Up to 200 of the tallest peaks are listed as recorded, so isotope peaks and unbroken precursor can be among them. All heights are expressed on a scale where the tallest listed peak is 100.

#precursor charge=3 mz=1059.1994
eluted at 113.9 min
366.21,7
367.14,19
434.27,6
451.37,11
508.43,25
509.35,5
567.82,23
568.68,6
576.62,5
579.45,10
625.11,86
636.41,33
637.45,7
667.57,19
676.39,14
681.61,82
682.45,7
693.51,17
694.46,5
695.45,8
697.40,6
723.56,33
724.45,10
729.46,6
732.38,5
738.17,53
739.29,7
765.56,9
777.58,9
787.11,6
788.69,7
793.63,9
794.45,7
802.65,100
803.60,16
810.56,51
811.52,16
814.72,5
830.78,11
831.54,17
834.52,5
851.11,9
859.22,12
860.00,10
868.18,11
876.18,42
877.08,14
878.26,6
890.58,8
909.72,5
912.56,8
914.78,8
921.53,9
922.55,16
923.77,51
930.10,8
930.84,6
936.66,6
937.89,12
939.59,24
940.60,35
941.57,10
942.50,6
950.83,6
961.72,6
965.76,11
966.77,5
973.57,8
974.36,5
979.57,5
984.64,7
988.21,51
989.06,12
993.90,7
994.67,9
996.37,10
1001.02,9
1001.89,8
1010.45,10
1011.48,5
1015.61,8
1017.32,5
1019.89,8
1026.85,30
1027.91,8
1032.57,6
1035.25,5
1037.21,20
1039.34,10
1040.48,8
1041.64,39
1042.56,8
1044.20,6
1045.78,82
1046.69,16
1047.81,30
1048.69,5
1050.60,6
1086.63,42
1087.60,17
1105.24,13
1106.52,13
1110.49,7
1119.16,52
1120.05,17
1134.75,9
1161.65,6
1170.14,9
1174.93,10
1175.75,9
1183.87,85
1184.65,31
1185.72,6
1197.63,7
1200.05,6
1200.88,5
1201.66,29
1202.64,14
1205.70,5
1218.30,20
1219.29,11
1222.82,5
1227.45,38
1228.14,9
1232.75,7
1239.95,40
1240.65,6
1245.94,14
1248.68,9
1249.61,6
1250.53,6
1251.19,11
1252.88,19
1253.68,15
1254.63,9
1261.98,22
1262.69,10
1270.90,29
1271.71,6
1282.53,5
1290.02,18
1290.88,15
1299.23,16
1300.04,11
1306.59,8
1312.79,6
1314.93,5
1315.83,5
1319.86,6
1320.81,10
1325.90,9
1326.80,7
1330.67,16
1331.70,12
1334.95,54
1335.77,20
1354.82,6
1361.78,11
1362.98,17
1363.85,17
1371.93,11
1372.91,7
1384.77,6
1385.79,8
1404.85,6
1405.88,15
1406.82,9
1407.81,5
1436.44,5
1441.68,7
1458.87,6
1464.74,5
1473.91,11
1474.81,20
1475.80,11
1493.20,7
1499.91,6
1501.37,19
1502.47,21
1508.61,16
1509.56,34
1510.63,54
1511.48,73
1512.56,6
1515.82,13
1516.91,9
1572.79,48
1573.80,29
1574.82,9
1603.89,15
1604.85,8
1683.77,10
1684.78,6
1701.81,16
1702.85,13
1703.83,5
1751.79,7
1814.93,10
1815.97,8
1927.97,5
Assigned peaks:
451.37 → y1 +K[+304.2071]
508.43 → y2 +G
579.45 → y3 +A
636.41 → y4 +G
723.56 → y5 +S
810.56 → y6 +S
939.59 → y7 +E
1086.63 → y8 +F
1201.66 → y9 +D
1330.67 → y10 +E
1458.87 → y11 +Q
1515.82 → y12 +G
1572.79 → y13 +G
787.11 → y13(2+)
1701.81 → y14 +E
1814.93 → y15 +L
1927.97 → y16 +L
1200.05 → y19(2+) +YH[+57.0215]N
1371.93 → y22(2+) +IET
434.27 → b1 +[+304.2071]-E
676.39 → b3 +IE
777.58 → b4 +T
940.60 → b5 +Y
1134.75 → b6 +H[+57.0215]
567.82 → b6(2+)
1248.68 → b7 +N
625.11 → b7(2+)
1361.78 → b8 +L
681.61 → b8(2+)
1474.81 → b9 +L
738.17 → b9(2+)
1603.89 → b10 +E
802.65 → b10(2+)
923.77 → b13(2+) +GGQ
988.21 → b14(2+) +E
1045.78 → b15(2+) +D
1183.87 → b17(2+) +FE
1227.45 → b18(2+) +S
1270.90 → b19(2+) +S
1299.23 → b20(2+) +G
1334.95 → b21(2+) +A
921.53 → y7-18
1312.79 → y10-18
1218.30 → b18-18(2+)
912.56 → a5
922.55 → b5-18 or y7-17
509.35 → y2+i
637.45 → y4+i
724.45 → y5+i
811.52 → y6+i
941.57 → b5+i
1087.60 → y8+i
1202.64 → y9+i
1249.61 → b7+i
1331.70 → y10+i
1475.80 → b9+i
1516.91 → y12+i
1573.80 → y13+i
1604.85 → b10+i
1702.85 → y14+i
1815.97 → y15+i
Likeliest peptide: [+304.2071]-EIETYH[+57.0215]NLLEGGQEDFESSGAGK[+304.2071]
ID confidence: high
Other possibilities: n/a
Modifications: a TMTpro tag on the N-terminus, carbamidomethylation on H6 and a TMTpro tag on K23 | Theoretical neutral mass: 3174.5602 Da | Precursor error: +5.1 ppm | Protein match: Keratin, type I cytoskeletal 9 (KRT9, P35527) | Measured neutral mass: 3174.576 Da

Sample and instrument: The analysed material came from Homo sapiens. Recorded for this sample: strain: HEK293A; material: cells; extract: streptavidin pulldown of biotinylated proteins; multiplexed conditions: Galphaq(Q209L)-TurboID, Galphaq(wild type)-TurboID, TurboID-CaaX control. Digestion: trypsin. The measurements used Orbitrap Fusion as the mass spectrometer and CID for fragmentation. Fragment masses are of low resolution, good to about 0.5 m/z.